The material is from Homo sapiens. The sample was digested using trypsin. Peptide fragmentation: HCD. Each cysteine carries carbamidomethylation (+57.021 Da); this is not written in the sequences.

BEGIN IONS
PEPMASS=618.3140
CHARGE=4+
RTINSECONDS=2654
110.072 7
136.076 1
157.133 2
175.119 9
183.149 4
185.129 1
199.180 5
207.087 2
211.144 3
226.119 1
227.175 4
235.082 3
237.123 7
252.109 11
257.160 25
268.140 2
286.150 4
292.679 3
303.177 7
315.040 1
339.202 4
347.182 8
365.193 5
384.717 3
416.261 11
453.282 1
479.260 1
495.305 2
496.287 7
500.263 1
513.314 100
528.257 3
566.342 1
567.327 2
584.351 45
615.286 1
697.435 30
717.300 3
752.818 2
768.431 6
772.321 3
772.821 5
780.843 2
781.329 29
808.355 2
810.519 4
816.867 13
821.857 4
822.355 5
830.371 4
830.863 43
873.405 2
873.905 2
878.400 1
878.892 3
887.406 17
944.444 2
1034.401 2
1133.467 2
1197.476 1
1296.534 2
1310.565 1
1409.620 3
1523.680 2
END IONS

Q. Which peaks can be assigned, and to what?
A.
175.119	y1
303.177	y2
416.261	y3
513.314	y4
257.160	y4(2+)
584.351	y5
292.679	y5(2+)
697.435	y6
810.519	y7
252.109	b2
365.193	b3
528.257	b4
615.286	b5
717.300	b12(2+)
752.818	b13(2+)
781.329	b14(2+)
830.863	b15(2+)
887.406	b16(2+)
286.150	y2-NH3
495.305	y4-H2O
496.287	y4-NH3
567.327	y5-NH3
235.082	b2-NH3
347.182	b3-H2O
772.321	b14-H2O(2+)
772.821	b14-NH3(2+)
821.857	b15-H2O(2+)
822.355	b15-NH3(2+)
878.400	b16-H2O(2+)
878.892	b16-NH3(2+)
500.263	a4
157.133	int. LA-CO
183.149	int. PL-CO
185.129	int. LA
199.180	int. IL-CO
211.144	int. PL
227.175	int. IL
339.202	int. PLQ
110.072	imm H
136.076	imm Y

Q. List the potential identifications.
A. HNLYSSESEDRN(deam)AGVILAPLQR (confidence 0.99)

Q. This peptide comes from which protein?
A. Nicotinamide/nicotinic acid mononucleotide adenylyltransferase 1 (NMNAT1, Q9HAN9), residues 251 to 272.

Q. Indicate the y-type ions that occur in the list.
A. y1, y2, y3, y4, y5, y6 and y7.

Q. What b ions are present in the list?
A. b2, b3, b4, b5, b12, b13, b14, b15 and b16.